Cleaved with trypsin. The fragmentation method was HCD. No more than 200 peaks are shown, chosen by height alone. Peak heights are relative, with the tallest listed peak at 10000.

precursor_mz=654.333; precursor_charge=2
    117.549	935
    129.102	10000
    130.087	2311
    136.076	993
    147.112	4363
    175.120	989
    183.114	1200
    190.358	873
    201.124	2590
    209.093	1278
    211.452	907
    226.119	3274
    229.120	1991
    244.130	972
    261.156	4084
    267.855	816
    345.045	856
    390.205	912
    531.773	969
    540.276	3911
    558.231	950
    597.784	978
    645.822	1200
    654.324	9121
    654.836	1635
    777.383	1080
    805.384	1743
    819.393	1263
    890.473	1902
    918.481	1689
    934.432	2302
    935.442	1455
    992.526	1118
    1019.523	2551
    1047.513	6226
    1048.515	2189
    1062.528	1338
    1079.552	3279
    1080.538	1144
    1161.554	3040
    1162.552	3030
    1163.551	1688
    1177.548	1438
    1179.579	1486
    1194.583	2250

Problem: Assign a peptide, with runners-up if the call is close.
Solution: LDSGFREIENK, firm

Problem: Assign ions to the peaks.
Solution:
| m/z | ion |
|---|---|
| 129.102 | y(1)-H2O |
| 1047.513 | b(9) |
| 147.112 | y(1) |
| 261.156 | y(2) |
| 540.276 | y(9)^2 |
| 1079.552 | y(9) |
| 1161.554 | b(10) |
| 1162.552 | b(10) M+1 |
| 201.124 | a(2) |
| 1019.523 | a(9) |
| 130.087 | y(1)-NH3 |
| 1194.583 | y(10) |
| 1048.515 | b(9) M+1 |
| 229.120 | b(2) |
| 890.473 | a(8) |
| 805.384 | b(7) |
| 918.481 | b(8) |
| 1163.551 | b(10) M+2 |
| 1177.548 | y(10)-NH3 |
| 1062.528 | y(9)-NH3 |
| 645.822 | precursor-NH3^2 |
| 992.526 | y(8) |
| 597.784 | y(10)^2 |
| 244.130 | y(2)-NH3 |
| 531.773 | y(9)-NH3^2 |
| 390.205 | y(3) |

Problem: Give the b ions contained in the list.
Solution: b2, b7, b8, b9 and b10.

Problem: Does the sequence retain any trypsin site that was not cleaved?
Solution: 1, namely after R6.

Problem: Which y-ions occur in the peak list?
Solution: y1, y2, y3, y8, y9 and y10.

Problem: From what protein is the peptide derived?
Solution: Polymeric immunoglobulin receptor (PIGR, P01833), residues 587 to 597.